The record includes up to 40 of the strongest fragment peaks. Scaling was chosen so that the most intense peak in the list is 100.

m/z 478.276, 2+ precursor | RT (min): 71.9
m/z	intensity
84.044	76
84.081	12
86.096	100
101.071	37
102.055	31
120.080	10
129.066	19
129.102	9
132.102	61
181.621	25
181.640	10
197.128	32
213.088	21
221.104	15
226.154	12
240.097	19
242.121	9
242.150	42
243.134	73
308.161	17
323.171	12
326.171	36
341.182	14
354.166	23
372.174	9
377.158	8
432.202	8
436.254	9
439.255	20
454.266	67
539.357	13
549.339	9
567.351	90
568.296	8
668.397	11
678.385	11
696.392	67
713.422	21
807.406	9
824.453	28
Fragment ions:
- 84.044: immonium E-18
- 84.081: immonium K-17
- 86.096: immonium L/I
- 101.071: immonium Q
- 102.055: immonium E
- 132.102: y1
- 213.088: internal-PD
- 226.154: b2
- 242.150: y2-18
- 243.134: y2-17
- 323.171: b3-18
- 326.171: internal-PDI
- 341.182: b3
- 372.174: y3-17
- 436.254: b4-18
- 439.255: internal-PDIL
- 454.266: b4
- 539.357: a5
- 549.339: b5-18
- 567.351: b5
- 568.296: internal-PDILE
- 668.397: a6
- 678.385: b6-18
- 696.392: b6
- 824.453: b7
Top hit: KPDILEQL, probability 0.99
Intensity explained: 79%; Backbone bonds with an ion: 6 of 7; Precursor neutral mass: 954.537 Da; Specificity: one end was not made by the enzyme

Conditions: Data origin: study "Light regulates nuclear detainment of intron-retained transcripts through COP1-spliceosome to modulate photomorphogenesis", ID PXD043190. The specimen is from Arabidopsis thaliana. Sample details: genotype: DCS1 overexpression (YFP tag); treatment: immunoprecipitation bait DCS1 (YFP tag). Protease: trypsin. Measured on Orbitrap Fusion (HCD).